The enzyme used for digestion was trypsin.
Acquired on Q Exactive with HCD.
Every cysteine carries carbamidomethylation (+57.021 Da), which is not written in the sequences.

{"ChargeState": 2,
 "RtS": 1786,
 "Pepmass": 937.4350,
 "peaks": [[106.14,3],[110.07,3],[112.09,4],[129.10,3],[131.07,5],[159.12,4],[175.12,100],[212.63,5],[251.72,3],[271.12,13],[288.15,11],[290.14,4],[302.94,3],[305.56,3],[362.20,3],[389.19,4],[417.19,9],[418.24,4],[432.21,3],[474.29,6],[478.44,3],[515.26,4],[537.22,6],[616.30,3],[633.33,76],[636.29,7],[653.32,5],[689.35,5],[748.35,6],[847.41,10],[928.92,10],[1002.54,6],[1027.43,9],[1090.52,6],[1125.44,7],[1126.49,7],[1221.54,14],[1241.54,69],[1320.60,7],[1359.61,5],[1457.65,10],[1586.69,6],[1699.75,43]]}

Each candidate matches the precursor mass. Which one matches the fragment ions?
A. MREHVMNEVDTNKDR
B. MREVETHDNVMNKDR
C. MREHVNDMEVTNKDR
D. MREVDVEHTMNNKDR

A

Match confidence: 0.99
Peak assignments: 110.07: Imm-H, 112.09: Imm-R-NH3, 175.12: y1, 271.12: b2-NH3, 288.15: b2, 290.14: y2, 389.19: a3, 417.19: b3, 418.24: y3, 515.26: y4-NH3, 537.22: b4-NH3, 616.30: y5-NH3, 633.33: y5, 636.29: b5-NH3, 653.32: b5, 748.35: y6, 847.41: y7, 928.92: precursor-NH3++, 1027.43: b8, 1090.52: y9, 1126.49: b9, 1221.54: y10, 1241.54: b10, 1320.60: y11, 1457.65: y12, 1586.69: y13, 1699.75: b14